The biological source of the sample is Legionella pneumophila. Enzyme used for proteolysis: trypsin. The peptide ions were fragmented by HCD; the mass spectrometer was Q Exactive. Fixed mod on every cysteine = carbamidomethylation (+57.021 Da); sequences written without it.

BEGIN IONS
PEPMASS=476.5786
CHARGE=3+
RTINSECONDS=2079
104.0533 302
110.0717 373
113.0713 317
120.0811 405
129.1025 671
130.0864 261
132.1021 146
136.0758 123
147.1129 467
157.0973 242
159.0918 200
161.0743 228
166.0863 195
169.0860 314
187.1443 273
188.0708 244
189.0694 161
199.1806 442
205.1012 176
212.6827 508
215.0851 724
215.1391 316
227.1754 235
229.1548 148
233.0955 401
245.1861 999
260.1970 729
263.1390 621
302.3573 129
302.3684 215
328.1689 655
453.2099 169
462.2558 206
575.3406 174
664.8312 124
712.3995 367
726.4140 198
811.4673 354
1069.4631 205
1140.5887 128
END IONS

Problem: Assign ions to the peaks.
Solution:
147.1129	y1 +K
260.1970	y2 +L
462.2558	y4 +SD
575.3406	y5 +L
712.3995	y6 +H
811.4673	y7 +V
1140.5887	y10 +DDV
664.8312	y12++ +GM
157.0973	b2 +VG
130.0864	y1-NH3
129.1025	a2
453.2099	HLSD internal
104.0533	imm M
110.0717	imm H

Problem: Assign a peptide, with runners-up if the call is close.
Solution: VGMDDVVHLSDLK
Estimated confidence: very high

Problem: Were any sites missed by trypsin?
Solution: No missed sites.

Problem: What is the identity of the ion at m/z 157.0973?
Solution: m/z 157.0973, ion b2, the first 2 residues (VG), charge 1+.

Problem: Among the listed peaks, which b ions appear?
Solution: b2.

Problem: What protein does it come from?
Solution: Large ribosomal subunit protein bL25 (rplY, Q5ZS67), residues 153 to 165.